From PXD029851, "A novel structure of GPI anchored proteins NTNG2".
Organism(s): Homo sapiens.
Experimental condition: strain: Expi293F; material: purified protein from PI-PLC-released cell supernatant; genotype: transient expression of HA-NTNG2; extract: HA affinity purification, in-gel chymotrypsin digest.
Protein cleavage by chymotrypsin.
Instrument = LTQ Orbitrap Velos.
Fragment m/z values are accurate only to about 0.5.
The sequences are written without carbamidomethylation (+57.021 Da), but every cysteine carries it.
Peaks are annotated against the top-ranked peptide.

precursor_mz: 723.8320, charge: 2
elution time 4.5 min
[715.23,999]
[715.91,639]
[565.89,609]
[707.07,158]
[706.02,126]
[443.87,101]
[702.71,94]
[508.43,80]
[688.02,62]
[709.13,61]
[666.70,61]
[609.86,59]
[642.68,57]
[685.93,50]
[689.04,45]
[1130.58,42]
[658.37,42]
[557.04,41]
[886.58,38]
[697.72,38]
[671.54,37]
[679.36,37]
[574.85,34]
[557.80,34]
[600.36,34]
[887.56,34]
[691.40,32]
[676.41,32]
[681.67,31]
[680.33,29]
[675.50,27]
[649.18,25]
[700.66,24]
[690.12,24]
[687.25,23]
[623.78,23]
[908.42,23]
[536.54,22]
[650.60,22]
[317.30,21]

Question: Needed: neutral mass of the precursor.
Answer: (m/z − 1.00728) × 2 = 1445.649 Da.

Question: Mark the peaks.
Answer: 317.30 y_3 +SPN; 676.41 y_6 +DED; 886.58 b_7; 443.87 b_7++; 1130.58 b_9 +ED; 565.89 b_9++; 658.37 y_6-H2O; 715.23 precursor-H2O++

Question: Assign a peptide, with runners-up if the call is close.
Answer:
* SRKRNEDEDSPN - 0.99